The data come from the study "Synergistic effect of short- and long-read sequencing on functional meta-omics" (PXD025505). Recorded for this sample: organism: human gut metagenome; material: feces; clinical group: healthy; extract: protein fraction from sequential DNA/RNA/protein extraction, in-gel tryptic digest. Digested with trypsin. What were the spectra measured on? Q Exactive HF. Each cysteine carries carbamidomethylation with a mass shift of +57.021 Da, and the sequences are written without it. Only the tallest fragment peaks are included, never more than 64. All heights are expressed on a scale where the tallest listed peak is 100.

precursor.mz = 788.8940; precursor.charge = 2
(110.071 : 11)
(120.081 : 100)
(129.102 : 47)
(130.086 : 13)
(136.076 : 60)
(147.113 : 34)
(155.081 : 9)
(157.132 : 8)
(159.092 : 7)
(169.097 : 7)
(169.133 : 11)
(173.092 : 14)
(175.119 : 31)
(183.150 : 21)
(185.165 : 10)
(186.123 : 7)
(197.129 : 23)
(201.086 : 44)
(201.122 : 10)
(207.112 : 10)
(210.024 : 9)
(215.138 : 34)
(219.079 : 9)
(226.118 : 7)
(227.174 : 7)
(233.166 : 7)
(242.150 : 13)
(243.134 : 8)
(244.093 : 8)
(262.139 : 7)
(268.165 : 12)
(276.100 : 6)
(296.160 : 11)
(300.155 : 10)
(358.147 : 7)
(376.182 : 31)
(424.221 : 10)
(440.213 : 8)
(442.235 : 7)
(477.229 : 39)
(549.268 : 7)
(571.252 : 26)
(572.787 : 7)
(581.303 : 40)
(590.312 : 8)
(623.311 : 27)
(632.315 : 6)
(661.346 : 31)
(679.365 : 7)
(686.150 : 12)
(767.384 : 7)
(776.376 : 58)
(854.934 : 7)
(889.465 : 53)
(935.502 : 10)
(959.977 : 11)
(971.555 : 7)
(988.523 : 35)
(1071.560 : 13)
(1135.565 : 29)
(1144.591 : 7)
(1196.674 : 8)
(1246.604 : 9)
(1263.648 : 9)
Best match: EAIQM[+15.9949]VLDALTNDK (strong, 90%)
Modifications: oxidation on M5
Formula: C66H113N17O25S
Precursor mass error: -5.1 ppm
Bond coverage: 12 of 13
Residues the ladder does not order: E1-A2
Ion assignments: 129.102: y1-H2O; 130.086: y1-NH3; 147.113: y1; 173.092: a2; 197.129: internal LT-H2O; 201.086: b2; 215.138: internal LT; 242.150: internal IQ; 262.139: y2; 276.100: internal QM[+15.9949]; 296.160: b3-H2O; 300.155: internal LDA; 376.182: y3; 424.221: b4-H2O; 477.229: y4; 571.252: b5-H2O; 590.312: y5; 623.311: y11-H2O 2+; 632.315: y11 2+; 661.346: y6; 776.376: y7; 889.465: y8; 988.523: y9; 1071.560: y10-CH4SO; 1135.565: y10; 1246.604: y11-NH3